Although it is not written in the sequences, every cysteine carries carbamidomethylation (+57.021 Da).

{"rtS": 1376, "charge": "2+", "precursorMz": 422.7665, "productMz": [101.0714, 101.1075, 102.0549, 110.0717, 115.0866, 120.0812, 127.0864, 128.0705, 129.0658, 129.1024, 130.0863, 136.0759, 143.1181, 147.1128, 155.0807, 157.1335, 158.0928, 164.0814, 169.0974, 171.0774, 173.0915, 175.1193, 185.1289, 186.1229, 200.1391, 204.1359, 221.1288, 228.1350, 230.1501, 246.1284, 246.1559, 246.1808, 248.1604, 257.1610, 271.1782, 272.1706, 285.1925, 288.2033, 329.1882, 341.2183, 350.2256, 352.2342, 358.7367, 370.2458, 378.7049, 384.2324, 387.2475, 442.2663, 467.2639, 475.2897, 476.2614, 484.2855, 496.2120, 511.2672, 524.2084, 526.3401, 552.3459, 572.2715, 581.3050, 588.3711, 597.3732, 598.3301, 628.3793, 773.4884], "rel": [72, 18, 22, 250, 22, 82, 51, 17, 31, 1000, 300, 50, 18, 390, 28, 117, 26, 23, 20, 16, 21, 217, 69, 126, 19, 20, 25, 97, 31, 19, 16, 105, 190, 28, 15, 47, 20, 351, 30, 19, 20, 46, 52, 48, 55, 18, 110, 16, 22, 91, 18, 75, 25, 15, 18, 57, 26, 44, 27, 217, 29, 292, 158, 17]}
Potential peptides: {"AGKLNITK": 0.99}
Calculated monoisotopic mass: 843.5178 Da; Precursor mass error: +0.8 ppm; Intensity explained: 51%; Bond coverage: 7 of 7; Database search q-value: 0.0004; Protein's organism: Homo sapiens; Observed mass: 843.518 Da; Residues the ladder does not order: none
Marked peaks: 101.07 a(2); 101.11 imm. K; 129.07 b(2); 129.10 y(1)-H2O; 130.09 y(1)-NH3; 147.11 y(1); 230.15 y(2)-H2O; 248.16 y(2); 257.16 b(3); 341.22 internal LNI; 350.23 y(6)-NH3²⁺; 352.23 b(4)-H2O; 358.74 y(6)²⁺; 370.25 b(4); 387.25 y(7)²⁺; 442.27 internal LNIT; 467.26 b(5)-NH3; 475.29 y(4); 484.29 b(5); 588.37 y(5); 597.37 b(6); 773.49 y(7)

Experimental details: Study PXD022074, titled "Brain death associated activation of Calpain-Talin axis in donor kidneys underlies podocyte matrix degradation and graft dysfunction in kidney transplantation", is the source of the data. The biological material was derived from Homo sapiens. enzyme=trypsin. Instrument of acquisition: Q Exactive HF.